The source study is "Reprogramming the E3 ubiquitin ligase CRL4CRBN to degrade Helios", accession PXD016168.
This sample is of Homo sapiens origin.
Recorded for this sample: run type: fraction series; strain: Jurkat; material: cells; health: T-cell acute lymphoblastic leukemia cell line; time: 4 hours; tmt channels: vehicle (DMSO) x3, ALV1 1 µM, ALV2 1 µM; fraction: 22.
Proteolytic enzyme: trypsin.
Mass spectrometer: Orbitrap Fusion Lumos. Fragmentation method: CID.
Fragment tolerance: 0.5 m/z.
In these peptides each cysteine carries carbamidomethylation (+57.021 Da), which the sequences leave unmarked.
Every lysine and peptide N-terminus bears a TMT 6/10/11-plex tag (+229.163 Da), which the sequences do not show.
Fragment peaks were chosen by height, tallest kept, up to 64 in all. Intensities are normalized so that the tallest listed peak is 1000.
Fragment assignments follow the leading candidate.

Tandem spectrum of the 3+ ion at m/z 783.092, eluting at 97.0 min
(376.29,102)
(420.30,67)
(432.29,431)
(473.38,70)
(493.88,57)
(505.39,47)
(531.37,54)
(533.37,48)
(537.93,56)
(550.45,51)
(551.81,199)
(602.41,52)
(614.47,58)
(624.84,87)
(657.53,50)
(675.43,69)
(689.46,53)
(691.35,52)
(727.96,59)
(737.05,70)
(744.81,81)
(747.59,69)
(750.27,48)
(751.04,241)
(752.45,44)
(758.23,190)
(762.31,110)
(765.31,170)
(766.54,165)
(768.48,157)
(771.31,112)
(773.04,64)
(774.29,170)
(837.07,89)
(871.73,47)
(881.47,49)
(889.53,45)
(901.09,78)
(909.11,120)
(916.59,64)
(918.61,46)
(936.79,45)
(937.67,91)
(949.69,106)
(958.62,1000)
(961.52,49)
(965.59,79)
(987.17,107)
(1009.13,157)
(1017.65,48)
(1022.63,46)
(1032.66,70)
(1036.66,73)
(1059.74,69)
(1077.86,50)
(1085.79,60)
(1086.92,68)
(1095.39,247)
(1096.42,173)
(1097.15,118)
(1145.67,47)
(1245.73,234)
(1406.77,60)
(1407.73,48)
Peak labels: y4 at 432.29 | b3 at 531.37 | b9^2+ at 551.81 | b4 at 602.41 | y6 at 675.43 | b5 at 689.46 | b13^2+ at 744.81 | y7-NH3 or b14-H2O^2+ at 771.31 | b15^2+ at 837.07 | b7 at 889.53 | b16^2+ at 901.09 | y18^2+ at 909.11 | y9 at 916.59 | b17-H2O^2+ at 949.69 | b17^2+ at 958.62 | y19^2+ at 965.59 | b18^2+ at 987.17 | y20^2+ at 1009.13 | y10 at 1017.65 | b19^2+ at 1036.66 | y12 at 1245.73
Call: TSLASSIGRPMTGAIQDGVTR
Confidence in the match: very strong
Intensity explained: 47%
Protein: Intraflagellar transport protein 88 homolog (IFT88, Q13099)
Location: 73-93
Taxon: Homo sapiens
Neutral mass: 2346.254 Da